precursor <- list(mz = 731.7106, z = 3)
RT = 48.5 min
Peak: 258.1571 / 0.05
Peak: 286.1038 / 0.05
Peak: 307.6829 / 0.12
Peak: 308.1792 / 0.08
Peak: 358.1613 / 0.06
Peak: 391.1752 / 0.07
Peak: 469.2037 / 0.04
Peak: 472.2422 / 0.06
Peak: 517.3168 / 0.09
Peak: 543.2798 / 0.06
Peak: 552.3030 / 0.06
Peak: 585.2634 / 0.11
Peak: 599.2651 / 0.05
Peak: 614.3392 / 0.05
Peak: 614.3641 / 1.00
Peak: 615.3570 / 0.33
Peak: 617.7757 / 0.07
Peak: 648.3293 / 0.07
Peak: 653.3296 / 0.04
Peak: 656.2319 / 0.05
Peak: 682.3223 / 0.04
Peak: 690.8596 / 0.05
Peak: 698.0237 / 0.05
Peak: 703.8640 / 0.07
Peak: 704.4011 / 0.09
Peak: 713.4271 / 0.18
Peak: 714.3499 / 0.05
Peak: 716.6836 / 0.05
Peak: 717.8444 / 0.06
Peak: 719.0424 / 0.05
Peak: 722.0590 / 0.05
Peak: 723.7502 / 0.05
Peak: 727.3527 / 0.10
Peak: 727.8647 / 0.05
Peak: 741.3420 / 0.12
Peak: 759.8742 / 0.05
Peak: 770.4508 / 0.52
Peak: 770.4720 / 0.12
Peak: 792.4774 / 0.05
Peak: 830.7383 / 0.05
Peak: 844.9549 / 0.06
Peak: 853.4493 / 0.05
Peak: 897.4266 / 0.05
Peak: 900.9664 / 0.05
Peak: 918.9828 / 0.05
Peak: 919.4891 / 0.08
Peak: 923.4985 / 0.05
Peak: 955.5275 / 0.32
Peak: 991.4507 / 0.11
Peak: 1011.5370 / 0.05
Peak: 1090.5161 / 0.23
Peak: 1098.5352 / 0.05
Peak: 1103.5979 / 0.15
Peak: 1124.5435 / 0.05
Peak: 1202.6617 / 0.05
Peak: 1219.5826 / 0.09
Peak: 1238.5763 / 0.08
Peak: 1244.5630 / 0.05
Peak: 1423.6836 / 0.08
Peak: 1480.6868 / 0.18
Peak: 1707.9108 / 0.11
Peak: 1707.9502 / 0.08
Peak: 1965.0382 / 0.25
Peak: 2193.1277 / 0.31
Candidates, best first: {"NN(+0.98)GAQVN(+0.98)KYVFWGVPITQR": "very low", "NNGAQ(+0.98)VN(+0.98)KYVFWGVPITQR": "very low", "N(+0.98)NGAQVN(+0.98)KYVFWGVPITQR": "very low", "N(+0.98)N(+0.98)GAQVNKYVFWGVPITQR": "very low"}
The peaks do not settle the modification site.
Marked peaks for the leading candidate:
y4: 517.3168
y5: 614.3641
y5^2+: 307.6829
y6: 713.4271
y7: 770.4508
y9: 1103.5979
y9^2+: 552.3030
y10: 1202.6617
y14: 1707.9108
b6: 585.2634
b9: 991.4507
b10: 1090.5161
b12: 1423.6836
b13: 1480.6868
b11-H2O: 1219.5826
internal-FWG: 391.1752

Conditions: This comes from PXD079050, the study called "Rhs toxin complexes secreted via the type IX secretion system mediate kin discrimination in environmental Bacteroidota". The origin of the sample is Chryseobacterium nematophagum. Sample details: material: culture supernatant (secreted proteins); genotype: wild type; time: overnight culture; extract: TCA precipitation. Peptides were produced with trypsin as the protease. Acquired on timsTOF HT.